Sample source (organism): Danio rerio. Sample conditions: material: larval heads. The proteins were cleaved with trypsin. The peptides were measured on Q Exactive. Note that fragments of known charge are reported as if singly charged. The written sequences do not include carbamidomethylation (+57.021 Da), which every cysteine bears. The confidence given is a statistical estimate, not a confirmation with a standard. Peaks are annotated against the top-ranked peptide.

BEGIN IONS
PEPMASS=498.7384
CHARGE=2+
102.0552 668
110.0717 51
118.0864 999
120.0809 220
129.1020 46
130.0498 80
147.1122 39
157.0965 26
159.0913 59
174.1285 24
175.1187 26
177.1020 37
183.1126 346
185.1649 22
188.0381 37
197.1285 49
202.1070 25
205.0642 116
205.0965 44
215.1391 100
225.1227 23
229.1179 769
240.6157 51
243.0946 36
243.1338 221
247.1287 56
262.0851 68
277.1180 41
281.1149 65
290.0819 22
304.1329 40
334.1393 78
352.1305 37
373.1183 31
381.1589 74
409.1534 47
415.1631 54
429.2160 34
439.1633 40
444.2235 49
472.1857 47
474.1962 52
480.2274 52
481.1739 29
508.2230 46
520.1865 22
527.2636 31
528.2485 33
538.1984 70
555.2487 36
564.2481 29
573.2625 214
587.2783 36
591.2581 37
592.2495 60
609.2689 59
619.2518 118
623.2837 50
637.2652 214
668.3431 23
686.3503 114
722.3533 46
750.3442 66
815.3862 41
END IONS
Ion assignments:
| m/z | ion |
|---|---|
| 118.0864 | y1 |
| 229.1179 | y2-H2O |
| 102.0552 | immonium E |
| 243.1338 | internal EL |
| 120.0809 | immonium F |
| 573.2625 | b6-CH4SO |
| 637.2652 | b6 |
| 619.2518 | b6-H2O |
| 205.0642 | internal GM(ox) |
| 686.3503 | b7-CH4SO |
| 215.1391 | internal EL-CO |
| 334.1393 | internal GFE |
| 262.0851 | internal GM(ox)G |
| 750.3442 | b7 |
| 609.2689 | a6 |
| 247.1287 | y2 |
| 480.2274 | a5 |
| 444.2235 | b5-CH4SO |
| 409.1534 | internal GM(ox)GF |
| 508.2230 | b5 |
| 129.1020 | a2 |
| 722.3533 | a7 |
| 205.0965 | internal GF |
| 277.1180 | internal FE |
| 304.1329 | b3 |
| 177.1020 | internal GF-CO |
| 352.1305 | internal M(ox)GF |
| 481.1739 | internal M(ox)GFE |
| 157.0965 | b2 |
| 225.1227 | internal EL-H2O |
Top hit: VGM(ox)GFELEV
P(correct): 0.99
Other candidates: -
Chemical formula: C44H69N9O15S
Explained intensity: 73%
Cleavages seen: 6 of 8
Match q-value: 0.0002
Protein's organism: Danio rerio
Residues whose order the peaks leave open: V1-G2, G4-F5